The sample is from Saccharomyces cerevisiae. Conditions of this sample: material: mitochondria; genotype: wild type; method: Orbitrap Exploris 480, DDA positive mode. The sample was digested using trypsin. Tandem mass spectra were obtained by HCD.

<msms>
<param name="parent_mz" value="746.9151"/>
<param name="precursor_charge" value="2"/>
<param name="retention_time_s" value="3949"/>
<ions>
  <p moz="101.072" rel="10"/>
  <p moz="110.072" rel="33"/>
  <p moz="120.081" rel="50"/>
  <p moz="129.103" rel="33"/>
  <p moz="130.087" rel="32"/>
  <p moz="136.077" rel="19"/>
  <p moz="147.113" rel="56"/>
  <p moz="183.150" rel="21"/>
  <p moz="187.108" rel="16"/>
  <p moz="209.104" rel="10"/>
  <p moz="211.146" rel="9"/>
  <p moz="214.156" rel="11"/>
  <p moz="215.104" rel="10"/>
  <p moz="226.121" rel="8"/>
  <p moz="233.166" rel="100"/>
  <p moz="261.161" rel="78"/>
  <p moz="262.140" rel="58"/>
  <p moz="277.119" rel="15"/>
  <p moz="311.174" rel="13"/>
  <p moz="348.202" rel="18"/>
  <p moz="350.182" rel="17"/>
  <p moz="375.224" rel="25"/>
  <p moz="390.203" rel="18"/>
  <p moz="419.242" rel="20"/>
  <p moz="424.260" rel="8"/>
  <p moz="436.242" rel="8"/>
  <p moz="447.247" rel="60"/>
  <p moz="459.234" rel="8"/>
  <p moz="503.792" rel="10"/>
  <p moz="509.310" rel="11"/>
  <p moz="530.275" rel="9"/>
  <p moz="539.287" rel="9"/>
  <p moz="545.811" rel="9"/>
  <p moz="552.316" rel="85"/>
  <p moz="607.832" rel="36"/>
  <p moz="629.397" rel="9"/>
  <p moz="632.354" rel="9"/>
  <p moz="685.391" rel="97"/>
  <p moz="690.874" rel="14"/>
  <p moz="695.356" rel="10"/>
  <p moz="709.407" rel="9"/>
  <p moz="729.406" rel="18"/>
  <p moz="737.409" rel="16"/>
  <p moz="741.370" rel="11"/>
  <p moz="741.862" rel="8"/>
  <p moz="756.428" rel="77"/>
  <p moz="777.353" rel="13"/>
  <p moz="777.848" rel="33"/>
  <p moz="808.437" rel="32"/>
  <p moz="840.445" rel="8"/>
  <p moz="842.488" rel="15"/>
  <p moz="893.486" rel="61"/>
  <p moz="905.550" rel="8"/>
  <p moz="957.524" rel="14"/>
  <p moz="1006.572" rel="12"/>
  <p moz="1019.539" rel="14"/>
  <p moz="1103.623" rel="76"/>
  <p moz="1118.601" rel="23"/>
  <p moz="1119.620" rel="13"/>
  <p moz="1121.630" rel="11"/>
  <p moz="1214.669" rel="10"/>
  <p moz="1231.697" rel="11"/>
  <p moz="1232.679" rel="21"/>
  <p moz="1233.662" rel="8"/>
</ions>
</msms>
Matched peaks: y1 +K 147.113, y2 +D 262.140, y3 +I 375.224, y6 +PNV 685.391, y7 +A 756.428, y8 +H 893.486, y8^2 447.247, y9 +L 1006.572, y9^2 503.792, y10 +P 1103.623, y10^2 552.316, y11 +E 1232.679, b2 +IF 261.161, b3 +E 390.203, b6 +PLH 737.409, b7 +A 808.437, b9 +PN 1019.539, b10 +V 1118.601, b11 +I 1231.697, y1-18 129.103, y1-17 130.087, b11-17 1214.669, b11-17^2 607.832, a2 233.166, a6 709.407, int. PL-28 183.150, int. HA 209.104, int. PL 211.146, int. FE 277.119, int. PNV 311.174, int. PLH 348.202, int. PLHA 419.242, int. PNVI 424.260, int. PNVID 539.287, H immonium 110.072, F immonium 120.081
Rank 1: IFEPLHAPNVIDK
Reliability: 0.99
PTMs: none; Molecular formula: C70H109N17O19; Precursor error: +4.7 ppm; Bond coverage: 10 of 12; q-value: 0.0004; From protein: L-lactate dehydrogenase (cytochrome) (CYB2, P00175); Protein positions: 141-153; Taxon: Saccharomyces cerevisiae; Specificity: one end was not made by the enzyme